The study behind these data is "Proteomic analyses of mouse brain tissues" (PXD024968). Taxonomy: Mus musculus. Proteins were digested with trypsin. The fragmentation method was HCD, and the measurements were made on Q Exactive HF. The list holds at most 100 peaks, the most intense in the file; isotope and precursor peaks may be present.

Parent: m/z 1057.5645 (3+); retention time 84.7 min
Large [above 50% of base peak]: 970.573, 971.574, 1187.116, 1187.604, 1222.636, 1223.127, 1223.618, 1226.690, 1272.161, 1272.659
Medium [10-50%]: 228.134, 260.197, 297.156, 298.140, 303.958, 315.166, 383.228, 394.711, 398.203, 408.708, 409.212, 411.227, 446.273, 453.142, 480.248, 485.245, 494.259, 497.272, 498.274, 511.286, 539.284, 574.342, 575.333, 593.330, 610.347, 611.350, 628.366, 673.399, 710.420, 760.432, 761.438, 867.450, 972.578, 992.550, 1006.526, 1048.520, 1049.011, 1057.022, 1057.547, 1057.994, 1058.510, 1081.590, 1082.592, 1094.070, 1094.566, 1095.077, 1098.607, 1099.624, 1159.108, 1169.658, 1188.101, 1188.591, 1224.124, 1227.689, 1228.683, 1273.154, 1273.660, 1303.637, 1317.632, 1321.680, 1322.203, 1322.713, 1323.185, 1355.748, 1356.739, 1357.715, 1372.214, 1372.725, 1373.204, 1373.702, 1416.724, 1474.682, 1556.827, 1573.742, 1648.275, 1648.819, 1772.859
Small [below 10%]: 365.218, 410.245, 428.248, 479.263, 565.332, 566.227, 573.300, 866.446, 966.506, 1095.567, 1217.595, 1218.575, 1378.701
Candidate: LNSLTVVAGEPAELQASIEGAQPISVQWLK, carrying a sodium ion in place of a proton (+21.982 Da) at an undetermined site (confidence 90%)
Marked peaks:
970.573  y8
971.574  y8 13C
1223.127  y23^2 13C
1272.161  y24^2
1222.636  y23^2
1272.659  y24^2 13C
1187.116  y22^2
1226.690  y11
1223.618  y23^2 13C2
1094.566  y20^2 13C
1094.070  y20^2
315.166  b3
1095.077  y20^2 13C2
1273.154  y24^2 13C2
760.432  y6
1227.689  y11 13C
297.156  b3-H2O
972.578  y8 13C2
1355.748  y12
574.342  y4
1372.214  y26^2
1372.725  y26^2 13C
446.273  y3
228.134  b2
610.347  b6-H2O
1273.660  y24^2 13C3
1228.683  y11 13C2
1224.124  y23^2 13C3
1098.607  y9
511.286  b5-H2O
1081.590  b11
1321.680  y25^2
298.140  b3-NH3
1082.592  b11 13C
411.227  b4-NH3
1416.724  b14
1303.637  b13
611.350  b6-H2O 13C
260.197  y2
761.438  y6 13C
1169.658  y10
710.420  b7-NH3
673.399  y5
628.366  b6
428.248  b4
966.506  b10-H2O
410.245  b4-H2O